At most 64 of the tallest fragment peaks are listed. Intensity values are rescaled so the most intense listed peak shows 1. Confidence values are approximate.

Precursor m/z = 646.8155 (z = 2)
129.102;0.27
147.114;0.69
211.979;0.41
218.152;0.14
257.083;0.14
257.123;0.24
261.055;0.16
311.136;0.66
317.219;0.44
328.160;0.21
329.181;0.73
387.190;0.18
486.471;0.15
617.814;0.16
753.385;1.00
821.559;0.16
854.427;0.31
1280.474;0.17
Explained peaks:
y1 +K 147.114
y3 +AV 317.219
y7 753.385
y8 +T 854.427
b3 +[Gln->pyro-Glu]-QAQ 311.136
y1-H2O 129.102
internal QQ 257.123
internal AQQ 328.160
Proposed sequence: [Gln->pyro-Glu]-QAQQTPDHSAVK 90%
Molecular formula: C54H85N17O20
Calculated monoisotopic mass: 1291.6157 Da
Precursor error: +0.6 ppm
Bond coverage: 5 of 11
From protein: Surfactin synthase subunit 2 (srfAB, Q04747)
Location: 1505-1516
Measured neutral mass: 1291.616 Da
Residues whose order the peaks leave open: Q1-Q3, P6-S9, A10-V11

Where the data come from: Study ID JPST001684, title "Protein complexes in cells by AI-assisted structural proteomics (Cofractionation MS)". The sample was prepared from Bacillus subtilis subsp. subtilis str. 168. Experimental condition: strain: 168. Enzyme: trypsin. Measured on Q Exactive.